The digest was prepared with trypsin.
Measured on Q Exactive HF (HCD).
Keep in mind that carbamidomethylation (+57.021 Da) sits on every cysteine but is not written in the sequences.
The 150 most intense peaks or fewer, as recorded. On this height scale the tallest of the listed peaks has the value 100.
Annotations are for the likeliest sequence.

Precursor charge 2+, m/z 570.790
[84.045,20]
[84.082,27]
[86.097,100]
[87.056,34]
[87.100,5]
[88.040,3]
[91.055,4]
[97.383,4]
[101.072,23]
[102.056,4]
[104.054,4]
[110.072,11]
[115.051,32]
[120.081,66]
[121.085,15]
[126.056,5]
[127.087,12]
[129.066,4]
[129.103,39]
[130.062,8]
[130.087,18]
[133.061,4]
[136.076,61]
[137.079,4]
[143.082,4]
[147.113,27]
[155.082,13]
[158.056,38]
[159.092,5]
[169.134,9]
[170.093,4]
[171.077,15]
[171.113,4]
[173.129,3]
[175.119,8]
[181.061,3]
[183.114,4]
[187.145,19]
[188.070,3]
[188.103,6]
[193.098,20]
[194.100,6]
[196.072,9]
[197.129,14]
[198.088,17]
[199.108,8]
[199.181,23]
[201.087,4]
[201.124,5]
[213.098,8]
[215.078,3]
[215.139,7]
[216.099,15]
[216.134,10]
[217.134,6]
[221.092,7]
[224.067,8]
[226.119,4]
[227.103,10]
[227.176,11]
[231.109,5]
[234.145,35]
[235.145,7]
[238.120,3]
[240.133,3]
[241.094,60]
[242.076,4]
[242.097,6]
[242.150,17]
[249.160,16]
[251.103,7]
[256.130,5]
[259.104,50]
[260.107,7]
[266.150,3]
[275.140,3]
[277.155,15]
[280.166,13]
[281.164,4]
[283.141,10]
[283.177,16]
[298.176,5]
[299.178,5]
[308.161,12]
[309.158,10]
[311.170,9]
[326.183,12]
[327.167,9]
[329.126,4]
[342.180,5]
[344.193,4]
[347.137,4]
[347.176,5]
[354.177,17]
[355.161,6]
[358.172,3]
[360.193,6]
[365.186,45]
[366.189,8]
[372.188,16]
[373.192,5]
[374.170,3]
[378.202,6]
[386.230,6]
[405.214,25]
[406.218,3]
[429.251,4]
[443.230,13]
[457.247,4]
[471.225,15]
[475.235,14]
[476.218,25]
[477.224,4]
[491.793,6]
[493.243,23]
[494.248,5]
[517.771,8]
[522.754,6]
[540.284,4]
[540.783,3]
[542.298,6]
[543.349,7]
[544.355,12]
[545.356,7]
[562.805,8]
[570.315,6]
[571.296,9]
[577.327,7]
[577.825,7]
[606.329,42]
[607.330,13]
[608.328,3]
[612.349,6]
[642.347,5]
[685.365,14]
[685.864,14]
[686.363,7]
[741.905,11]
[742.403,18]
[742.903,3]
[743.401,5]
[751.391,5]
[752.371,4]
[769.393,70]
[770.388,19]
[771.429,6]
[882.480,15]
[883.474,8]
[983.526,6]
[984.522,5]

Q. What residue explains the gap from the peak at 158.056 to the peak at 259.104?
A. Peak-to-peak difference 101.048; matches threonine (T), residue mass 101.048.

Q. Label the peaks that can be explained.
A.
84.045: immonium Q-NH3
84.082: immonium K-NH3
86.097: immonium L/I
87.056: immonium N
87.100: immonium L/I isotope
101.072: immonium Q
104.054: immonium M
129.103: y1-H2O
130.062: a1
130.087: y1-NH3
136.076: immonium Y
137.079: immonium Y isotope
147.113: y1
158.056: b1
187.145: internal-TL-CO
197.129: internal-TL-H2O
215.139: internal-TL
216.134: y2-H2O
231.109: a2
234.145: y2
238.120: y4-H2O++
241.094: b2-H2O
242.076: b2-NH3
242.097: b2-H2O isotope
242.150: internal-LQ
249.160: internal-LY-CO
259.104: b2
260.107: internal-QM
277.155: internal-LY
329.126: internal-QMS-H2O
344.193: a3
347.137: internal-QMS
347.176: y3-H2O
354.177: b3-H2O
355.161: b3-NH3
360.193: internal-TLY-H2O
365.186: y3
366.189: y3 isotope
372.188: b3
373.192: internal-LQM
378.202: internal-TLY
405.214: internal-YLQ
406.218: internal-YLQ isotope
475.235: y4-H2O
476.218: y4-NH3
477.224: y4-NH3 isotope
493.243: y4
494.248: y4 isotope
606.329: y5
607.330: y5 isotope
608.328: y5 2nd isotope
752.371: y6-NH3
769.393: y6
882.480: y7
983.526: y8
984.522: y8 isotope

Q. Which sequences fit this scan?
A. [Carbamyl]-NTLYLQMSK, probability 90%

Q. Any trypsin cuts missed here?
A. It has none.

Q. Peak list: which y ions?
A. y1, y2, y3, y4, y5, y6, y7 and y8.

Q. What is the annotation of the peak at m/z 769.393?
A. Assignment for m/z 769.393: y6, i.e. the last 6 residues (YLQMSK), charge 1+.